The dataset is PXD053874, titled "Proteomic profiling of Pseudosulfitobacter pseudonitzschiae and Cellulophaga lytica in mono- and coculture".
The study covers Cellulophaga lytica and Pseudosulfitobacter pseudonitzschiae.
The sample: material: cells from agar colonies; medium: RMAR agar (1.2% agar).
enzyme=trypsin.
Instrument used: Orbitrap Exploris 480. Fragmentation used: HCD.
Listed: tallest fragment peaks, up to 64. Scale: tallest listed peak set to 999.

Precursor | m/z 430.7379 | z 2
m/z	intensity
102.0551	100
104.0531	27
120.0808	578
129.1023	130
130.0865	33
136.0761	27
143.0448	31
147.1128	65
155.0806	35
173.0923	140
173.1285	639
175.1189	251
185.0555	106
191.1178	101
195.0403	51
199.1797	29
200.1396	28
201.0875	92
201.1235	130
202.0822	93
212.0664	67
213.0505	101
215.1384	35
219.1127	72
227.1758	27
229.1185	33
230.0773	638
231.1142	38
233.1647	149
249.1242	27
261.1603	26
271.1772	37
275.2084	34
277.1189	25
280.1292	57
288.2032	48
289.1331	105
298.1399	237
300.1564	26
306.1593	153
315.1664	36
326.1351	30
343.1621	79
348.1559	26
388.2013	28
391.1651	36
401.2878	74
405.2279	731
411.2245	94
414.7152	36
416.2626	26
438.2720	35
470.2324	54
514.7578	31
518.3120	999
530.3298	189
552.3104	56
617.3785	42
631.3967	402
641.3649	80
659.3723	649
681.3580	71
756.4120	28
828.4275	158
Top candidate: DNILVMR
Estimated confidence: weak
Could also be: DNIIVMR (weak)
Measured neutral mass: 859.461 Da
Explained peaks, assuming the first:
175.1189	y1
306.1593	y2
405.2279	y3
518.3120	y4
631.3967	y5
230.0773	b2
343.1621	b3
289.1331	y2-17
388.2013	y3-17
212.0664	b2-18
213.0505	b2-17
326.1351	b3-17
202.0822	a2
315.1664	a3
199.1797	internal-IL-28
227.1758	internal-IL
231.1142	internal-VM
104.0531	immonium M
Probable second peptide in the scan: LFAEFENYKK [z=3] - y1 147.1128, b2 261.1603, y2 275.2084, y3 438.2720, y4 552.3104, y5 681.3580, y6 828.4275